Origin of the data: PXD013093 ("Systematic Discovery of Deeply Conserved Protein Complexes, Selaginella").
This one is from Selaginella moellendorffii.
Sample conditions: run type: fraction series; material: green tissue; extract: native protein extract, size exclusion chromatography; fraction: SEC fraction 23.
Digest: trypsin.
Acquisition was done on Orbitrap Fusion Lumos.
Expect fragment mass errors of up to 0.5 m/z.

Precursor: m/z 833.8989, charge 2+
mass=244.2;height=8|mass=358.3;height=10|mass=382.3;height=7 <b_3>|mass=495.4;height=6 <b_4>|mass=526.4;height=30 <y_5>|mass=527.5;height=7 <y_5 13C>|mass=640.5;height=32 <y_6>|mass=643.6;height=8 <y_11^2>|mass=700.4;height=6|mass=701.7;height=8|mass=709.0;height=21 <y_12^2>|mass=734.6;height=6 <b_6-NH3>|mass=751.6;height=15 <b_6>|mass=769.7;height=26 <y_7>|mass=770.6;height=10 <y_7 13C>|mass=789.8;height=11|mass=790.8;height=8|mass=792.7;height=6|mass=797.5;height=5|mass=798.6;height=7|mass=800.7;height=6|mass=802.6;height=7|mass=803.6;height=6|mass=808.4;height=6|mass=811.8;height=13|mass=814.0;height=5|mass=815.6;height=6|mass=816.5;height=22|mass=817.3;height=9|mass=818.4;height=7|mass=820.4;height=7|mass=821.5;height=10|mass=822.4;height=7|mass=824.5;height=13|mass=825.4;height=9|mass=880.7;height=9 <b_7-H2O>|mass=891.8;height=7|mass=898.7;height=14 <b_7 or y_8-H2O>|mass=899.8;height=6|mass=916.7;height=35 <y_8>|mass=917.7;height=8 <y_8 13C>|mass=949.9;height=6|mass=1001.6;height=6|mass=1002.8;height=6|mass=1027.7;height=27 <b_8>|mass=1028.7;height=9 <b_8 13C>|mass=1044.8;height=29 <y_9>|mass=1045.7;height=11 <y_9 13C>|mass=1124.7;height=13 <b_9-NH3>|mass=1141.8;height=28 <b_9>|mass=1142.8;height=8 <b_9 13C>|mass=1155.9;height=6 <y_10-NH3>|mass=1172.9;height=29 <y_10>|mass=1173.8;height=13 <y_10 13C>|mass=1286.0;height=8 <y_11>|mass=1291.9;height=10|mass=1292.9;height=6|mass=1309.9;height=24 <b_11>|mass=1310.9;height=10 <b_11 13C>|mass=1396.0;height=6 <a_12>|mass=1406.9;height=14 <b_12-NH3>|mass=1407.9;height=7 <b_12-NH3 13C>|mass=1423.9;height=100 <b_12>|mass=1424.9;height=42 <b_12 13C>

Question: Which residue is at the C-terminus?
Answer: K, that is, lysine.

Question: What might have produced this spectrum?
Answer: SYMLQQFENPANPK
Posterior probability: 99%

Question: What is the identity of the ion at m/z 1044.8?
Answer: The peak at m/z 1044.8 is y_9: the last 9 residues (QFENPANPK), charge 1+.